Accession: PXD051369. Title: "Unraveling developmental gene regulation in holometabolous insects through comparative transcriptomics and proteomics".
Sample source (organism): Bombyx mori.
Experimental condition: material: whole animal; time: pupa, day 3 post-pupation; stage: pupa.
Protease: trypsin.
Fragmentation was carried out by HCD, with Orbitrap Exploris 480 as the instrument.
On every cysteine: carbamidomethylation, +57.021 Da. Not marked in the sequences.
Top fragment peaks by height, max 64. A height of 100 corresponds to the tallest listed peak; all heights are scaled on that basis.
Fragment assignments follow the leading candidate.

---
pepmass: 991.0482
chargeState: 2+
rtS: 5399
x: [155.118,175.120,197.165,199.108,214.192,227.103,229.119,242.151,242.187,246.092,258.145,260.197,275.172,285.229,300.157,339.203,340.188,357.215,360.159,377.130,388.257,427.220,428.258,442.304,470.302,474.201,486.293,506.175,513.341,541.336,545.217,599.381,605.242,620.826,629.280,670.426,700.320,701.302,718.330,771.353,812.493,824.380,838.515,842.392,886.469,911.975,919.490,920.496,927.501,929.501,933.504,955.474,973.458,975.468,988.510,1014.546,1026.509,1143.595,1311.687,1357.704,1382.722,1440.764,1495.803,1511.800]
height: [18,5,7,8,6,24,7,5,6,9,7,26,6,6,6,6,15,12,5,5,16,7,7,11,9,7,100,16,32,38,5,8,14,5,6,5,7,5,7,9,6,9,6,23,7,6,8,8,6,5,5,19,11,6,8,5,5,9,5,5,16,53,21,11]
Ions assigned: y4 (486.293), y14 (1440.764), b5 (541.336), a5 (513.341), y2 (260.197), internal PE (227.103), b15 (1495.803), b14 (1382.722), b3-NH3 (340.188), b3 (357.215), y15 (1511.800), a4 (442.304), b4 (470.302), y11 (1143.595), internal PT (199.108), y5 (599.381), internal PTVE (427.220), internal ID (229.119), b2 (242.187), b3-H2O (339.203), y8 (812.493), internal DLA (300.157), b8 (838.515), internal PTVESD (629.280), a2 (214.192), b13 (1311.687), y10 (1014.546), b12++ (620.826)
Matches: {"KIDLAPTVESDAAAIPEIK": "near certain"}
Theoretical neutral mass: 1980.0779 Da
Precursor mass error: +2.0 ppm
Intensity explained: 60%
Cleavages seen: 12 of 18
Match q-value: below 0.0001
Order not shown by the fragments: K1-I2, P6-V8, S10-D11, P16-E17, I18-K19